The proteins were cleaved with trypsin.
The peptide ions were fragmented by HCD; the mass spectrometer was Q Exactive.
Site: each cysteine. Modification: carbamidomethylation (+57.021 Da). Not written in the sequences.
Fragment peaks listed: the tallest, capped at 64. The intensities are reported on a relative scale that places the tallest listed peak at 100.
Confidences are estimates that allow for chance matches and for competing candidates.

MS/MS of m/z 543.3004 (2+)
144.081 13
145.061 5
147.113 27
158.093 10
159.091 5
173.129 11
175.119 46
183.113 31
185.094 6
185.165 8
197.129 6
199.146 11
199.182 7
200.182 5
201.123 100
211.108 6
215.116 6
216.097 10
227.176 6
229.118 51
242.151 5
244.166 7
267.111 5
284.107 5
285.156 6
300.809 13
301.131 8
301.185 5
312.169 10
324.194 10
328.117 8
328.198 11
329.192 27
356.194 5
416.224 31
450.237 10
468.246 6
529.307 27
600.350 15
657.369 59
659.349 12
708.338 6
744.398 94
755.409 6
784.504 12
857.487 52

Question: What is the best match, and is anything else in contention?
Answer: EVLSGALSPGR, very strong

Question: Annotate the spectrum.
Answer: {"int. SG": 145.06, "y1-NH3": 158.09, "y1": 175.12, "a2": 201.12, "b2-H2O": 211.11, "y2-NH3": 215.12, "int. SGA": 216.10, "b2": 229.12, "int. GAL": 242.15, "y3-NH3": 312.17, "b3-H2O": 324.19, "y3": 329.19, "y4": 416.22, "b5-H2O": 468.25, "y5": 529.31, "y6": 600.35, "y7": 657.37, "y8": 744.40, "y9": 857.49}

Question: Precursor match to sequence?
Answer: Computed m/z 543.3011, giving -1.3 ppm error.

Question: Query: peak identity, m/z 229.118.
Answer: The peak at m/z 229.118 is the ion b2, which here means the first 2 residues (EV), charge 1+.